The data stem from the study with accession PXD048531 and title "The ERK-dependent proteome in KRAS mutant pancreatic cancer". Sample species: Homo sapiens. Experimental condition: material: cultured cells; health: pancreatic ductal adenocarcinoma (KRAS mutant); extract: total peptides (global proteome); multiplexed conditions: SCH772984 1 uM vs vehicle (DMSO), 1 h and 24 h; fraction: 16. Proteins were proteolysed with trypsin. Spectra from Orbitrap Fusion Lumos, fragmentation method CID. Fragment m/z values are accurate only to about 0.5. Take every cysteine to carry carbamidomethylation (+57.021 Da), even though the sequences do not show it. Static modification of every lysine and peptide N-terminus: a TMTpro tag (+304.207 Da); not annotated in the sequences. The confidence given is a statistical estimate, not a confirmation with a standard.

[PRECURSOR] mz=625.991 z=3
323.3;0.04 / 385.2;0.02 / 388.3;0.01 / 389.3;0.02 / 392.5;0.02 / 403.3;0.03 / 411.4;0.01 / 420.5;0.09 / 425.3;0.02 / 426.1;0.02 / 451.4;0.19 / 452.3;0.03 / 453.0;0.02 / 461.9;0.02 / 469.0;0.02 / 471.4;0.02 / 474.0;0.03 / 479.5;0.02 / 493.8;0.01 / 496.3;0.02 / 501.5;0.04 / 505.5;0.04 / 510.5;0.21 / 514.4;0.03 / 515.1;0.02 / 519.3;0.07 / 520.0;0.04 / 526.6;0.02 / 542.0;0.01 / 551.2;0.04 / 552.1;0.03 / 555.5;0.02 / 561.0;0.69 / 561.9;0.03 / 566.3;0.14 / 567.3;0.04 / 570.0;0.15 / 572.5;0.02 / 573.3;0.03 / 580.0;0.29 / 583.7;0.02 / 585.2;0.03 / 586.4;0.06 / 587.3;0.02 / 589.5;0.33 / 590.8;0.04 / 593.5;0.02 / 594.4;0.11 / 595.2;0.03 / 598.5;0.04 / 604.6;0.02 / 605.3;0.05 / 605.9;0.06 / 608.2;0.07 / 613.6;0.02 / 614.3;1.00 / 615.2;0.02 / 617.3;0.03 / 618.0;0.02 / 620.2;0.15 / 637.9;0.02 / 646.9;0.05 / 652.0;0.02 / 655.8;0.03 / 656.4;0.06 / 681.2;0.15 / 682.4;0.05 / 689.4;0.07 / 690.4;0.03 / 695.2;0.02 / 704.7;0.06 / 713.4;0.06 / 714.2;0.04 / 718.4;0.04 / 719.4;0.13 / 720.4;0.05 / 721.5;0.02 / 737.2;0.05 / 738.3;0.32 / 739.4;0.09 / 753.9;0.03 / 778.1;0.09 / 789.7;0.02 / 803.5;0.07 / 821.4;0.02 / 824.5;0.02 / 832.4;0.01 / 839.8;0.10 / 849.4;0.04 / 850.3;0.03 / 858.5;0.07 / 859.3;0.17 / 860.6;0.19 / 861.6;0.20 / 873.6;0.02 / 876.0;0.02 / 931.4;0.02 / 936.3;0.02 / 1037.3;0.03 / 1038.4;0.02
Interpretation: SSPICSTTGDDK (99%)
PTMs: only the fixed ones; Calculated mass: 1874.9541 Da; Intensity explained: 39%; Cleavages seen: 7 of 11; Species: Homo sapiens; Measured neutral mass: 1874.951 Da; Residues whose order the peaks leave open: S1-I4, D11-K12
What each peak is: 420.5: y5^2+; 451.4: y1 or a2; 510.5: b7-18^2+; 561.0: b8-18^2+; 566.3: y2; 567.3: y2 13C; 570.0: b8^2+; 589.5: b9-18^2+; 594.4: y8^2+; 620.2: precursor-18^3+; 681.2: y3; 682.4: y3 13C; 689.4: b4; 690.4: b4 13C; 738.3: y4; 739.4: y4 13C; 849.4: b5; 936.3: b6